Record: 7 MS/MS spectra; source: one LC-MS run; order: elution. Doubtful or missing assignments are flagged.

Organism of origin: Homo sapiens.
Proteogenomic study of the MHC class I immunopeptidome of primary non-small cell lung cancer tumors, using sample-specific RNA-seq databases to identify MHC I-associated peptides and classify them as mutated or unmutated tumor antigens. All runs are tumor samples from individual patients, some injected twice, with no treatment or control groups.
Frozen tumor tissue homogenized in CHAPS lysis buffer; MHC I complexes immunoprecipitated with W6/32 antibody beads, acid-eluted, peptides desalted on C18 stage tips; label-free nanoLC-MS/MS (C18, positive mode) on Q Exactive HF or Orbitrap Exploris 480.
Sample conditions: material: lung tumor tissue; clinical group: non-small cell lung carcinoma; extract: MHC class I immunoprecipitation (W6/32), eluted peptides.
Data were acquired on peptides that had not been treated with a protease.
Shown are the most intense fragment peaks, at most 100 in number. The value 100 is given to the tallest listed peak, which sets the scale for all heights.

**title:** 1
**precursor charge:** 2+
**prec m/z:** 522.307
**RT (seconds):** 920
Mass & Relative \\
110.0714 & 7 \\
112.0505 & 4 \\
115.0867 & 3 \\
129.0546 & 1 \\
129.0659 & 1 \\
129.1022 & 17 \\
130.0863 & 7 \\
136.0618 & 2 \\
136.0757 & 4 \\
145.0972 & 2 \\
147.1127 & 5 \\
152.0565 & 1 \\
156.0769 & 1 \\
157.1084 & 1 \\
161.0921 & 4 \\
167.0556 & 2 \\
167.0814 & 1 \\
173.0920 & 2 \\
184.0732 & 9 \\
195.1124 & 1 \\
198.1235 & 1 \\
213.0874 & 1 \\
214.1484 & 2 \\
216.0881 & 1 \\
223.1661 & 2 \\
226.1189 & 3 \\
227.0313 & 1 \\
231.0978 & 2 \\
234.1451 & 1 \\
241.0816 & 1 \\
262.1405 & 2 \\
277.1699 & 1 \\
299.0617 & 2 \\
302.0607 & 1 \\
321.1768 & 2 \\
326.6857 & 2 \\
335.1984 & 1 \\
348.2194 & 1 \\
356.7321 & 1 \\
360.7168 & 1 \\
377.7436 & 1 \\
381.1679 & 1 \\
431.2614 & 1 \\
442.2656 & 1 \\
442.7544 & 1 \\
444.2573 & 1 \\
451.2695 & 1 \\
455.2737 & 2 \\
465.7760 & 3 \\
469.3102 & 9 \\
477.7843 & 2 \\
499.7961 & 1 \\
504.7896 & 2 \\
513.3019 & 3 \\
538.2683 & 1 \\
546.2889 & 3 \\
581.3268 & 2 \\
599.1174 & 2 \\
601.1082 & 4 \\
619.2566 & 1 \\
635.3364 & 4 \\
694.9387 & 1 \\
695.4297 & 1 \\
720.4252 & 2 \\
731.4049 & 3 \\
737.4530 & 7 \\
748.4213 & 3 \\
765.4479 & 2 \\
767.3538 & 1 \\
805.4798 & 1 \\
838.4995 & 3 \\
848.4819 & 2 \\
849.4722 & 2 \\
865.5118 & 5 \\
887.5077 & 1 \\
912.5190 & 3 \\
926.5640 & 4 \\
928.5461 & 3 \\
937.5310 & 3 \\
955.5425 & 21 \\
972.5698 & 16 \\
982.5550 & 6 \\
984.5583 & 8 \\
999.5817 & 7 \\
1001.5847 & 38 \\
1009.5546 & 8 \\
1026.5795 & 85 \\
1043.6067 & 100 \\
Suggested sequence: RRREAITAA (prob. 90%)
Monoisotopic mass: 1042.5996 Da
Backbone bonds with an ion: 7 of 8
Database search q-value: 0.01
Ion assignments: 161.0921: y(2), 262.1405: y(3), 326.6857: b(5)-NH3^2, 335.1984: b(5)^2, 442.2656: b(7)^2, 444.2573: y(8)^2, 469.3102: b(3), 477.7843: b(8)^2, 513.3019: precursor-H2O^2, 581.3268: b(4)-NH3, 731.4049: y(7), 765.4479: b(6)-NH3, 865.5118: b(7)-H2O, 887.5077: y(8), 937.5310: b(8)-NH3, 1043.6067: precursor

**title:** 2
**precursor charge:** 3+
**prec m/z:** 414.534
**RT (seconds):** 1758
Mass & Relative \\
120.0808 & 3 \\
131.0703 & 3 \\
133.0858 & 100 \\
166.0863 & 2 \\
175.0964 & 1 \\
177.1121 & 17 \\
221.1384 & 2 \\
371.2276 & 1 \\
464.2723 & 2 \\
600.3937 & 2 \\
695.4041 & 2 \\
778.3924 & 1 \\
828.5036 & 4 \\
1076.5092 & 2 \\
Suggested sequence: RRRTMMEDF (prob. 45%) / anything else (prob. 55%)
Ion assignments: 120.0808: Imm-F, 166.0863: y(1), 1076.5092: b(8)

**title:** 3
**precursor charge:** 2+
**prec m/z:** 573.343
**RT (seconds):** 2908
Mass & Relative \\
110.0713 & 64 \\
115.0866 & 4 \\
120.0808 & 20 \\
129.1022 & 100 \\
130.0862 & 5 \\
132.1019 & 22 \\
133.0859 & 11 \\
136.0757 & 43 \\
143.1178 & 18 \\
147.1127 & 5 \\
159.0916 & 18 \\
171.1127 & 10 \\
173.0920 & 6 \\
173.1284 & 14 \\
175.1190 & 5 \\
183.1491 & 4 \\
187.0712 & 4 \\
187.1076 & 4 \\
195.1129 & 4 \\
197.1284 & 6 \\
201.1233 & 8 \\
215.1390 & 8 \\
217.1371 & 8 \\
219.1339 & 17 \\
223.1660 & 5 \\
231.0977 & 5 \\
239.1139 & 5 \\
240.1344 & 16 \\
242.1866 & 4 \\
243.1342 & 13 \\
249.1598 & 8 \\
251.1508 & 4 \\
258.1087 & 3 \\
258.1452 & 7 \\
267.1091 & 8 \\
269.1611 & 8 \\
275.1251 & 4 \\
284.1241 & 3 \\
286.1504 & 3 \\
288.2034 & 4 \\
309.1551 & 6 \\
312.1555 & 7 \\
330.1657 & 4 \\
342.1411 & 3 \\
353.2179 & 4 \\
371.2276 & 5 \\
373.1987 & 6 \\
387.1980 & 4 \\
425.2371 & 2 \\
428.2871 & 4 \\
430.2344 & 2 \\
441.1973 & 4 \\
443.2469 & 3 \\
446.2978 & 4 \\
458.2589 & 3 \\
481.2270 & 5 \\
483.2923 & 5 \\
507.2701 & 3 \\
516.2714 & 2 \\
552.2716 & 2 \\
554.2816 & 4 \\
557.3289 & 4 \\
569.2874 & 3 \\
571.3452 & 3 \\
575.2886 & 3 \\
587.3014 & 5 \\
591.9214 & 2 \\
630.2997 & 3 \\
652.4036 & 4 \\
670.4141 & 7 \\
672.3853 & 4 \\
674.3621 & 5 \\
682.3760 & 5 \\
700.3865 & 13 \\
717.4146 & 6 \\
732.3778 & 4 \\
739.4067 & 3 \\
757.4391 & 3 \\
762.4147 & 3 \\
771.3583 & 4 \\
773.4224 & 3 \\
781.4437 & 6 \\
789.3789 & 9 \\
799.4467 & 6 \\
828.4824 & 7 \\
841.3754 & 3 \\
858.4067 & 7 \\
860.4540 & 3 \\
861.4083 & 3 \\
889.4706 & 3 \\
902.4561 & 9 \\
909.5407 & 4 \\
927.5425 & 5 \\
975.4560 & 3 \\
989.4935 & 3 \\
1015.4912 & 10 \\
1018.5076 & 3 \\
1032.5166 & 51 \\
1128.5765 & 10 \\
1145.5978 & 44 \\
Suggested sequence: KEIESLKVSI (prob. 90%)
Monoisotopic mass: 1144.6703 Da
Backbone bonds with an ion: 7 of 9
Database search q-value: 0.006
Ion assignments: 132.1019: y(1), 201.1233: y(2)-H2O, 219.1339: y(2), 240.1344: b(2)-H2O, 258.1452: b(2), 353.2179: b(3)-H2O, 371.2276: b(3), 428.2871: y(4)-H2O, 446.2978: y(4), 569.2874: b(5)-H2O, 587.3014: b(5), 682.3760: b(6)-H2O, 700.3865: b(6), 757.4391: y(7)-H2O, 828.4824: b(7), 909.5407: b(8)-H2O, 927.5425: b(8)

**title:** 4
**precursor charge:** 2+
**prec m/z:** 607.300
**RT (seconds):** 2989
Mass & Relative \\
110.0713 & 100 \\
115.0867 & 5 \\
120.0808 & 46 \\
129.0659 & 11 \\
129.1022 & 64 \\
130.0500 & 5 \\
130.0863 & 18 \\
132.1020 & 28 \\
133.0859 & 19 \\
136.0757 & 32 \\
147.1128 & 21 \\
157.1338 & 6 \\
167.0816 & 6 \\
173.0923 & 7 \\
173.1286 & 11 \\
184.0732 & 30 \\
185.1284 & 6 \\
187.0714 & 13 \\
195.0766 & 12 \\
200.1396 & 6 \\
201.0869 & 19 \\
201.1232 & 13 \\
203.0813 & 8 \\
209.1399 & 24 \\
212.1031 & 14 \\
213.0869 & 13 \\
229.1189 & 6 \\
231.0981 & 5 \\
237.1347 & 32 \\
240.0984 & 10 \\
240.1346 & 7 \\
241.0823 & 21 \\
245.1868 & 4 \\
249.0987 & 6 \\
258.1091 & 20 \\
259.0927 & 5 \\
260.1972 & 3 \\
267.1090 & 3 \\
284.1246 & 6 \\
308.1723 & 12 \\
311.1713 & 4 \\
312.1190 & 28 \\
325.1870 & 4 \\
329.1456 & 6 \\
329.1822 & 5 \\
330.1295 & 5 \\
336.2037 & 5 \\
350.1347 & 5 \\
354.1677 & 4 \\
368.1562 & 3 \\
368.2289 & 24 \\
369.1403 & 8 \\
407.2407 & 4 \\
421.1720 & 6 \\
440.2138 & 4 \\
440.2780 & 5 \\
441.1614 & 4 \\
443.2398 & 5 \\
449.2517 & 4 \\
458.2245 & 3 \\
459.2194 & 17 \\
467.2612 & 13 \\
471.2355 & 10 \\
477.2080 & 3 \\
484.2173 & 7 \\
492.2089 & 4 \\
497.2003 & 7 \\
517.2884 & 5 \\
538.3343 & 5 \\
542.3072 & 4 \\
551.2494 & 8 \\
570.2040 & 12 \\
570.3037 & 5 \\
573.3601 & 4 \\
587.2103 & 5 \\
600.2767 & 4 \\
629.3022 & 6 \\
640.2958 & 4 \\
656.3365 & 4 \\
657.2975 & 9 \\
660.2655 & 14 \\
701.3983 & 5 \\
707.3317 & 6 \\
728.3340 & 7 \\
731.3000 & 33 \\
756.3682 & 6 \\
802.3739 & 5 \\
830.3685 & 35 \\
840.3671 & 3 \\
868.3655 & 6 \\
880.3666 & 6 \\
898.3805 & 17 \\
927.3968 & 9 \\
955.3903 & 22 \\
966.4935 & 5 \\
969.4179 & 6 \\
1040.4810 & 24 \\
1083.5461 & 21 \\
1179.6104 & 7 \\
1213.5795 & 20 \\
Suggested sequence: [Gln->pyro-Glu]-QEAEEAKEALL (prob. 90%)
Monoisotopic mass: 1212.5874 Da
Backbone bonds with an ion: 8 of 10
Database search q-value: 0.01
Ion assignments: 132.1020: y(1), 213.0869: a(2), 241.0823: b(2), 245.1868: y(2), 284.1246: a(3), 312.1190: b(3), 441.1614: b(4), 570.2040: b(5), 573.3601: y(5), 880.3666: b(8)-H2O, 898.3805: b(8), 969.4179: b(9)

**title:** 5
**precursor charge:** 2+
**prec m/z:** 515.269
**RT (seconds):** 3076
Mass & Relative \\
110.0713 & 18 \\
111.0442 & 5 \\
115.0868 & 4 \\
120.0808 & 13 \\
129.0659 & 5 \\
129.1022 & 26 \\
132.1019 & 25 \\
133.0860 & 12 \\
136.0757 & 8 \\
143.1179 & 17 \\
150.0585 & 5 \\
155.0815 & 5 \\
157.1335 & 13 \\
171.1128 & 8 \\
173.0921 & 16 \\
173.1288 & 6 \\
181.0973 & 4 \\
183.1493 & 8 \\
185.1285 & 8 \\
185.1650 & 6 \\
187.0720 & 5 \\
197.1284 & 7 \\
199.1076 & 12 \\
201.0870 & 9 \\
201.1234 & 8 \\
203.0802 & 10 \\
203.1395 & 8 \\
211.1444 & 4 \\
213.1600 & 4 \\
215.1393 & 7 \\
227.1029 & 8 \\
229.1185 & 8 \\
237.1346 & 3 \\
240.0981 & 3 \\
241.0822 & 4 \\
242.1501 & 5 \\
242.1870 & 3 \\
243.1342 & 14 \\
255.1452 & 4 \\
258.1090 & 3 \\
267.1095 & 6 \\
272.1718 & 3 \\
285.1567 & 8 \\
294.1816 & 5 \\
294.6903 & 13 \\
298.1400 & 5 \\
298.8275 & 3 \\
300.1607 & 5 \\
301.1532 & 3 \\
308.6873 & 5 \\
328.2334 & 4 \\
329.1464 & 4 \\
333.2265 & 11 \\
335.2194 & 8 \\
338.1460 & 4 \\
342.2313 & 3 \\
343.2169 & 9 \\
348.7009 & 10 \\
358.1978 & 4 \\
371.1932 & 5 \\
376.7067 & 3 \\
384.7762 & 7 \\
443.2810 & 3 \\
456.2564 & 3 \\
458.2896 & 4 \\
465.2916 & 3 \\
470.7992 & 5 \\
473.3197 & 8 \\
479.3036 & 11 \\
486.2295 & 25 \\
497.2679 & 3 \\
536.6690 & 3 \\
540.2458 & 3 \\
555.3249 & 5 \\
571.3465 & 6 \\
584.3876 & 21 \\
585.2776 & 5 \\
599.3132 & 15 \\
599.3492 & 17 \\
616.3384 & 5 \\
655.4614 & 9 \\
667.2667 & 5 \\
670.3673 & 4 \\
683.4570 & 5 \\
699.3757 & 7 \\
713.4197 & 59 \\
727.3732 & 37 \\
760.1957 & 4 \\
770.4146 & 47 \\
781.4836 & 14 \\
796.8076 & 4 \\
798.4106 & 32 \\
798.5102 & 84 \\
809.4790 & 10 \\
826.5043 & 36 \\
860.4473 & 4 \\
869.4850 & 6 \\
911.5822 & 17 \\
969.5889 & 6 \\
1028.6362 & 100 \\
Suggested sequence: unknown

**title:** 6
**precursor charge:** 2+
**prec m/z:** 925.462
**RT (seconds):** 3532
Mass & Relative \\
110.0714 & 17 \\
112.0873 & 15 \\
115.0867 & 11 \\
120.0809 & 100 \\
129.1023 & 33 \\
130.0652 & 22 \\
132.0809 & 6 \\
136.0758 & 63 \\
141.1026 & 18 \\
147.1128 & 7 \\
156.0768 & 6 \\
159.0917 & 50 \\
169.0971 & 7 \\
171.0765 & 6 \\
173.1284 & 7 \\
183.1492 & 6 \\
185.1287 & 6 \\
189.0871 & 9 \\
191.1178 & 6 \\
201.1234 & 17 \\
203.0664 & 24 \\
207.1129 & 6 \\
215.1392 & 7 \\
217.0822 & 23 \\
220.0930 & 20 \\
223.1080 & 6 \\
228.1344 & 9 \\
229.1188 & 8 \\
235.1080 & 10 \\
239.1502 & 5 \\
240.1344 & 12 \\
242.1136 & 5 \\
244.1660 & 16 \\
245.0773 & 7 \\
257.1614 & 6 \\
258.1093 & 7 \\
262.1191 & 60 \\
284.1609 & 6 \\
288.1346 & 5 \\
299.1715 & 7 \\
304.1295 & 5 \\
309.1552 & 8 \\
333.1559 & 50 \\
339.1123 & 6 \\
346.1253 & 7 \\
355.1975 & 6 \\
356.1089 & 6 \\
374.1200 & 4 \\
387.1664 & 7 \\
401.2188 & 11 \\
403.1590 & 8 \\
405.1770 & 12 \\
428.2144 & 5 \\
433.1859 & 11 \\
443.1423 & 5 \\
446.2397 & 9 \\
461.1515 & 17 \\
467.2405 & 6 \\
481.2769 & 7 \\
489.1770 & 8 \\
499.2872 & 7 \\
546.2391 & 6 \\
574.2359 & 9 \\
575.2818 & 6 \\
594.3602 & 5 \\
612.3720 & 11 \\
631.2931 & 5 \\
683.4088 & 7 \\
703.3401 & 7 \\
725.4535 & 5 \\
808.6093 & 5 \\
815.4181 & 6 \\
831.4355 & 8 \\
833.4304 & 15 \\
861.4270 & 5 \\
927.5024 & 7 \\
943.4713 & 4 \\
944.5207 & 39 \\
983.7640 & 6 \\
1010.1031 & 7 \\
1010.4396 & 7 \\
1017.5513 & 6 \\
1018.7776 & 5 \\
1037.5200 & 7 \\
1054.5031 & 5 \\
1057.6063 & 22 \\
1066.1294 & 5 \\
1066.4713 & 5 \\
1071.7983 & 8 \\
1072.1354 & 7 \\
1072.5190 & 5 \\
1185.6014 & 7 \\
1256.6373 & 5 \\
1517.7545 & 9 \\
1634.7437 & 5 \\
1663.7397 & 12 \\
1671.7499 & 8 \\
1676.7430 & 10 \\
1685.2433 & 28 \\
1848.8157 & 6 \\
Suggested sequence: no peptide assigned

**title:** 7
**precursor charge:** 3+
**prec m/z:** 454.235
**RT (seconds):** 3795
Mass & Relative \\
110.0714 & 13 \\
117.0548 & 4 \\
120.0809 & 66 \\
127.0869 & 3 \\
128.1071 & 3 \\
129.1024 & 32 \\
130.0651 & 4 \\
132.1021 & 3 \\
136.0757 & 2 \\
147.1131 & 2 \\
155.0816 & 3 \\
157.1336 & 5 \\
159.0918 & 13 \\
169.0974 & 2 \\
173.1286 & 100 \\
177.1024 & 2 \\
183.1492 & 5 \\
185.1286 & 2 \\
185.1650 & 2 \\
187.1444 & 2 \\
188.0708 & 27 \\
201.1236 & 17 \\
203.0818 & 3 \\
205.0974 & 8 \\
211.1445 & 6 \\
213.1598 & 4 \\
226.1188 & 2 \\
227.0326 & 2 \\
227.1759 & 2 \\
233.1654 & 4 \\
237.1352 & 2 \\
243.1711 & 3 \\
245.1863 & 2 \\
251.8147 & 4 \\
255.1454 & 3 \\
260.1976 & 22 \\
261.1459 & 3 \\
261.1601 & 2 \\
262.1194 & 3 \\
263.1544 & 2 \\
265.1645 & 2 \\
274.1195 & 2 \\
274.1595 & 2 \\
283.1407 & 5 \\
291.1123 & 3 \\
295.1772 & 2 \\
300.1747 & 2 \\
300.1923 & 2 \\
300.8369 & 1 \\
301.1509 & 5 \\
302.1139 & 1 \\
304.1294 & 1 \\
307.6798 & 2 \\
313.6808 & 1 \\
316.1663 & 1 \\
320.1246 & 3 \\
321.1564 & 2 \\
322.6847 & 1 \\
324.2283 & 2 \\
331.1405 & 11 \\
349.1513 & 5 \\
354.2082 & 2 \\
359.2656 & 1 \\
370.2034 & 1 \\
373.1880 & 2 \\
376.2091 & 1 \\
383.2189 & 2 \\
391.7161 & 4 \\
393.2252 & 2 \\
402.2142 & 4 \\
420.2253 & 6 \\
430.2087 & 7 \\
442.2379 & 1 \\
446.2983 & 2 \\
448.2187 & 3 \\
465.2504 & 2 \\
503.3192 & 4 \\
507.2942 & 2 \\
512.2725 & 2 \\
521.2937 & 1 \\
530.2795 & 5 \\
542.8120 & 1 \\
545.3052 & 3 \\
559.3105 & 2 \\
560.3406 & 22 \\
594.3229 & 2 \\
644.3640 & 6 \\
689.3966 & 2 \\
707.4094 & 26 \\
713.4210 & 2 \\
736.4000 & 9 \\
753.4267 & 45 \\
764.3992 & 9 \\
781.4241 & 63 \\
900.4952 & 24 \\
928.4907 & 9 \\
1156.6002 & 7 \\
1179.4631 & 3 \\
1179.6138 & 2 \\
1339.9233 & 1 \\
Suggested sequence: RRFSPHFLDW (prob. 95%)
Monoisotopic mass: 1359.6836 Da
Backbone bonds with an ion: 6 of 9
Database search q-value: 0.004
Ion assignments: 110.0714: Imm-H, 120.0809: Imm-F, 159.0918: Imm-W, 205.0974: y(1), 274.1595: b(4)^2, 302.1139: y(2)-H2O, 313.6808: b(5)-H2O^2, 320.1246: y(2), 322.6847: b(5)^2, 521.2937: b(8)^2, 530.2795: b(4)-NH3, 644.3640: b(5), 753.4267: a(6), 764.3992: b(6)-NH3, 781.4241: b(6), 900.4952: a(7), 928.4907: b(7), 1156.6002: b(9)